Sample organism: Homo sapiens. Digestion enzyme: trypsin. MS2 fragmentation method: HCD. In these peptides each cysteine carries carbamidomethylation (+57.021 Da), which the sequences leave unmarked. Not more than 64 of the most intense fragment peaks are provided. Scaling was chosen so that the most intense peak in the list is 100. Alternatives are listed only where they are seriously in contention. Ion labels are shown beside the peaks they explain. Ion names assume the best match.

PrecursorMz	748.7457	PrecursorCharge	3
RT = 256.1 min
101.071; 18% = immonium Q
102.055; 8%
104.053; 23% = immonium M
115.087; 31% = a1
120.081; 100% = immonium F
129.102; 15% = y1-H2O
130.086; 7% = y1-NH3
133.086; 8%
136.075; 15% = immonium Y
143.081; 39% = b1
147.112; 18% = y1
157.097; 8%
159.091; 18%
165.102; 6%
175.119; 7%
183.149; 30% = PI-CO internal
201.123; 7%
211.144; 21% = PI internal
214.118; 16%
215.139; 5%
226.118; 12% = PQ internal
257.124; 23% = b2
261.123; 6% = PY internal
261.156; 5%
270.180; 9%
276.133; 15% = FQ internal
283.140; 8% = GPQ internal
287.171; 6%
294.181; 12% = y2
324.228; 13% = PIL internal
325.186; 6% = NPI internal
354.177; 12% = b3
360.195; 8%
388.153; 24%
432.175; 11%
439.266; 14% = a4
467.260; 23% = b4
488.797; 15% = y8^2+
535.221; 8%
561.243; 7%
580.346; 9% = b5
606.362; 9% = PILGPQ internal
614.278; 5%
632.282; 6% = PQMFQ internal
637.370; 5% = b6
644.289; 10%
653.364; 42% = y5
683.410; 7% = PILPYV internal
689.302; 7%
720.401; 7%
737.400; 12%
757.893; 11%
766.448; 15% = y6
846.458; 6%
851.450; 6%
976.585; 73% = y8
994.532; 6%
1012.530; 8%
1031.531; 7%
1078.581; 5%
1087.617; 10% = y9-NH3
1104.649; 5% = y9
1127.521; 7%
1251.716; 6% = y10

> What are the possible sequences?
(carb)-VNPILGPQMFQPILPYVFK
Assignment confidence: 99%
Alternative assignments: none found